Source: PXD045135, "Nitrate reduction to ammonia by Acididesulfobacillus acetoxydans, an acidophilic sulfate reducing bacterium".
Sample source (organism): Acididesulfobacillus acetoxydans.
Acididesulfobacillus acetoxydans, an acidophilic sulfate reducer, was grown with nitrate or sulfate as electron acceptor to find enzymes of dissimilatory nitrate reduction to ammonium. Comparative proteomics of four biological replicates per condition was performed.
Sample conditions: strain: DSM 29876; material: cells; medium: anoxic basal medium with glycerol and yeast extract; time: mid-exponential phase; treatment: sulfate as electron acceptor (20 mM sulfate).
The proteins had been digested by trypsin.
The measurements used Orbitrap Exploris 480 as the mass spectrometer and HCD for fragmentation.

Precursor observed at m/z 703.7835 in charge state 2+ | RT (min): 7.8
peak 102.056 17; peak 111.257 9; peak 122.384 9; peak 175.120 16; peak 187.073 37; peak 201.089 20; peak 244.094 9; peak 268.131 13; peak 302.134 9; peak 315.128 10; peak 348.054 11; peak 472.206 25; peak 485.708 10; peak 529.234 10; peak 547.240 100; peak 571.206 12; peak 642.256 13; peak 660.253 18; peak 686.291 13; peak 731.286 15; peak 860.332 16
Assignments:
y(6)	547.240
b(2)	201.089
b(3)	302.134
b(7)	660.253
b(8)	731.286
b(9)	860.332
y(2)-H2O	187.073
y(3)-H2O	244.094
y(6)-H2O	529.234
b(6)-H2O	571.206
int. PTSGE	472.206
E immonium	102.056
Proposed peptide: AETDDGAAEPTSGEG
Posterior probability: 90%
Modifications: none | Theoretical neutral mass: 1405.5481 Da | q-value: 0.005 | Protein match: Preprotein translocase, YajC subunit (DEACI_2351, A0A8S0WP49) | Protein positions: 120-134 | Protein's organism: Acididesulfobacillus acetoxydans | Precursor neutral mass: 1405.552 Da | Stretches of unproven order: A1-E2, D4-A7, P10-G15